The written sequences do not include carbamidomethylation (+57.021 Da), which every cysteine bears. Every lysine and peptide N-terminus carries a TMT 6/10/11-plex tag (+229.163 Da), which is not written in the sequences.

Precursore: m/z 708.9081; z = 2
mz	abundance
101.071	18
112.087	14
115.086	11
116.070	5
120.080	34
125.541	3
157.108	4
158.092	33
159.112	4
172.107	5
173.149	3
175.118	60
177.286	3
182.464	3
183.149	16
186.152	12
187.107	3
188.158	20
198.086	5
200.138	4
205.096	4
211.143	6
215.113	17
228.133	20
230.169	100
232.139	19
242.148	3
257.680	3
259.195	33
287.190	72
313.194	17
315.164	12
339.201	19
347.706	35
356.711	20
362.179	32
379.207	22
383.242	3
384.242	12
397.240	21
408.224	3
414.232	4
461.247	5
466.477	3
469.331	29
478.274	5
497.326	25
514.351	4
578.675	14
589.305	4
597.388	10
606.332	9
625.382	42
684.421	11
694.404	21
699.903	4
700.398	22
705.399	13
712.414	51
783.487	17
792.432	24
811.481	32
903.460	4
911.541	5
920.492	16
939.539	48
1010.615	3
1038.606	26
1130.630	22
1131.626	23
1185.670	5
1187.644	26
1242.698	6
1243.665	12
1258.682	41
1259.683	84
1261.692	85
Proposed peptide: GPLQSVQVFGR, 0.99
PTMs: only the fixed ones; Calculated monoisotopic mass: 1415.8088 Da; Backbone bonds with an ion: 10 of 10; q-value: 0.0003; Organism: Mus musculus; Measured neutral mass: 1415.802 Da; Residues the ladder does not order: none
Fragment ions:
whole tag	230.169
b1	287.190
y1	175.118
b5	712.414
b7	939.539
b4	625.382
immonium F	120.080
y1-NH3	158.092
a1	259.195
y3-NH3	362.179
b6	811.481
a3	469.331
b8	1038.606
b3	497.326
y7	792.432
y10 isotope	1131.626
y3	379.207
prec-NH3(2+)	700.398
y10	1130.630
b5-H2O	694.404
VQ internal	228.133
PLQ internal	339.201
y2	232.139
immonium Q	101.071
y2-NH3	215.113
a6	783.487
PL-CO internal	183.149
y8	920.492
immonium R-NH3	112.087
y6	705.399
QSV internal	315.164
b2	384.242
a5	684.421
a4	597.388
y5	606.332
b10	1242.698
PL internal	211.143
y4	478.274
a7	911.541
y4-NH3	461.247
b9	1185.670
prec-H2O(2+)	699.903
SVQV internal	414.232
SV-CO internal	159.112
y5-NH3	589.305
y1-H2O	157.108
y8-NH3	903.460
VQ-CO internal	200.138
FG internal	205.096
a8	1010.615
SV internal	187.107
LQ internal	242.148

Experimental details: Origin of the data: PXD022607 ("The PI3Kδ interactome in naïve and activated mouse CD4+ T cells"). The sample originates from Mus musculus. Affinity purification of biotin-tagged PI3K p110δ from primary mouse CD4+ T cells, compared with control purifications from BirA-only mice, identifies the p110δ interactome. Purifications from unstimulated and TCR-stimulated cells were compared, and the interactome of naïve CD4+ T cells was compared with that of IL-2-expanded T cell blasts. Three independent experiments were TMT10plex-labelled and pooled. Sample details: material: CD4+ T cell blasts; extract: streptavidin affinity purification; mixed: p110δ-AviTag vs control pull-down, unstimulated vs TCR-stimulated. Proteolysis: trypsin. Acquired on Q Exactive Plus with HCD.